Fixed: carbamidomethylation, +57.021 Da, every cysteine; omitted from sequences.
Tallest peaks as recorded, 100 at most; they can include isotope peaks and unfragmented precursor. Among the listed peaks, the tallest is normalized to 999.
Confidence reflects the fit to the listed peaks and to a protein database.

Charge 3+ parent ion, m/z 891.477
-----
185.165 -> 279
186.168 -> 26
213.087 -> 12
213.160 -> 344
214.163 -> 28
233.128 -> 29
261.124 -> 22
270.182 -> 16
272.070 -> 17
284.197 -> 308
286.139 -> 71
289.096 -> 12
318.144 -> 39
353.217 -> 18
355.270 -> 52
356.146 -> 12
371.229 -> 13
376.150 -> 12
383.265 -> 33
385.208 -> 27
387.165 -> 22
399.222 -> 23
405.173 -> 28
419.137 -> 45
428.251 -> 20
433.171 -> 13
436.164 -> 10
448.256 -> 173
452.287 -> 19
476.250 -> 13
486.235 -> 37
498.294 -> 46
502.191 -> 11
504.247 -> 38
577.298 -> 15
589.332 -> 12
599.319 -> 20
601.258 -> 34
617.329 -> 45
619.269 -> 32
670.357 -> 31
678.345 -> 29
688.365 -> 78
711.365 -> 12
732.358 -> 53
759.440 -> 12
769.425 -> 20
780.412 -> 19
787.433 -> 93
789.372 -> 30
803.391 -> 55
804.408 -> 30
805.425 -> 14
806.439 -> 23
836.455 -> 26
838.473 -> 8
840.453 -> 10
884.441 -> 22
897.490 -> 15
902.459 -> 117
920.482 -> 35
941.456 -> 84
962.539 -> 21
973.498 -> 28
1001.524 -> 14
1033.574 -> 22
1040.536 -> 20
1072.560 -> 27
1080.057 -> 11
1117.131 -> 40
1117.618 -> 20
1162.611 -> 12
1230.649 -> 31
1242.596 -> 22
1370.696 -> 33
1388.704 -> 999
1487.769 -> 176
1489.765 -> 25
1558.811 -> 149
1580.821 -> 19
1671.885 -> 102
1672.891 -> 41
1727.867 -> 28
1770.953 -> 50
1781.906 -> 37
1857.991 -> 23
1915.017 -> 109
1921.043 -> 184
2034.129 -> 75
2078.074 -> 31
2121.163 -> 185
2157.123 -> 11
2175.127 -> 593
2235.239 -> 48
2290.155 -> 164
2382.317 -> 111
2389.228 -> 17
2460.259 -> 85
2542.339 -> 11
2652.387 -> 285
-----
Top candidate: IVAVDPYGSVLAVPEELNKTEPGFK (prob. 99%)
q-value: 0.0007
Neutral mass: 2671.409 Da
Residues the ladder does not order: I1-V2, P14-E15, P22-K25
Explained peaks: 185.165 is a(2) | 186.168 is a(2) isotope | 213.087 is internal-DP | 213.160 is b(2) | 214.163 is b(2) isotope | 233.128 is internal-PY-CO | 261.124 is internal-PY | 270.182 is internal-VAV | 284.197 is b(3) | 286.139 is internal-AVD | 318.144 is internal-PYG | 355.270 is a(4) | 356.146 is internal-PEE | 371.229 is internal-SVLA | 376.150 is internal-DPY | 383.265 is b(4) | 385.208 is internal-VAVD | 405.173 is internal-PYGS | 433.171 is internal-DPYG | 448.256 is y(4) | 498.294 is b(5) | 504.247 is internal-PYGSV | 577.298 is y(5) | 617.329 is internal-PYGSVL | 678.345 is y(6) | 711.365 is internal-PEELNK | 806.439 is y(7) | 836.455 is y(15)(2+) | 884.441 is b(9)-H2O | 902.459 is b(9) | 920.482 is y(8) | 1001.524 is b(10) | 1033.574 is y(9) | 1162.611 is y(10) | 1370.696 is y(12)-H2O | 1388.704 is y(12) | 1487.769 is y(13) | 1558.811 is y(14) | 1671.885 is y(15) | 1672.891 is y(15) isotope | 1770.953 is y(16) | 1857.991 is y(17) | 1915.017 is y(18) | 2078.074 is y(19) | 2157.123 is y(20)-H2O | 2175.127 is y(20) | 2290.155 is y(21) | 2389.228 is y(22) | 2460.259 is y(23)

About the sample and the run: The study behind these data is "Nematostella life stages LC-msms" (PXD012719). Species of origin: Nematostella vectensis. Digestion of the proteins employed trypsin. Mass spectrometer used: Q Exactive. Fragments with a clear isotope pattern were recalculated as singly charged ions.